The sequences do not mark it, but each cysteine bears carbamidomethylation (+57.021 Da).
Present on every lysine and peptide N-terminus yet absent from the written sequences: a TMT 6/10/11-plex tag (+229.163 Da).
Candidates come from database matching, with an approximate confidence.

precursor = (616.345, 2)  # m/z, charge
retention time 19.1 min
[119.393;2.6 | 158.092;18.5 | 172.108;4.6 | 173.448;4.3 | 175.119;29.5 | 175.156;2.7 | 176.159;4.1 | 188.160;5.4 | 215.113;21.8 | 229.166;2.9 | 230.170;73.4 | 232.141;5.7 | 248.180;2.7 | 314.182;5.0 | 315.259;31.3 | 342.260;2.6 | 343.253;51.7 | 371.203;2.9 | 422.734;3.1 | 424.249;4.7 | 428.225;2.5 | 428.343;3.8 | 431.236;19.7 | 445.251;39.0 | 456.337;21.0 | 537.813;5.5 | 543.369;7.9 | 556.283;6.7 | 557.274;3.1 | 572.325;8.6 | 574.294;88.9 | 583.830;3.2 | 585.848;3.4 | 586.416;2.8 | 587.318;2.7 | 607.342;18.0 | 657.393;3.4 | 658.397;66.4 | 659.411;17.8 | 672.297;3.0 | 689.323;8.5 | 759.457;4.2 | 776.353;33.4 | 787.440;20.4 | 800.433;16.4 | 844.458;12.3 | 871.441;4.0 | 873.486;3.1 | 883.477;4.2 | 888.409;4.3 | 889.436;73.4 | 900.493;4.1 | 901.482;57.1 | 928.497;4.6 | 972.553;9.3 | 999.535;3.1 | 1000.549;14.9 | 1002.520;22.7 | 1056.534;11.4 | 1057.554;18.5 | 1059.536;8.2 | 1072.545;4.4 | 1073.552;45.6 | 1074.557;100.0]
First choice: IISDEGGVGR
Conf.: confident
Modified residues: only the fixed ones
Chemical formula: C49[13C]4H91N14[15N]O18
Backbone bonds with an ion: 9 of 9
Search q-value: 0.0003
Observed mass: 1230.675 Da
What each peak is:
- y1-NH3+, 158.092
- y1+, 175.119
- y2-NH3+, 215.113
- cleaved tag, 230.170
- y2+, 232.141
- y3-NH3+, 314.182
- a1+, 315.259
- b1+, 343.253
- y4-NH3+, 371.203
- y5-NH3+, 428.225
- a2+, 428.343
- y5+, 445.251
- b2+, 456.337
- b3+, 543.369
- y6-H2O+, 556.283
- y6+, 574.294
- precursor-H2O++, 607.342
- b4+, 658.397
- y7-NH3+, 672.297
- y7+, 689.323
- y8+, 776.353
- b5+, 787.440
- b6+, 844.458
- a7+, 873.486
- b7-H2O+, 883.477
- y9+, 889.436
- b7+, 901.482
- a8+, 972.553
- b8+, 1000.549

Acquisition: organism=Arabidopsis thaliana. Conditions of this sample: material: seedling. The peptides come from proteins digested with trypsin. These are HCD spectra acquired on Q Exactive.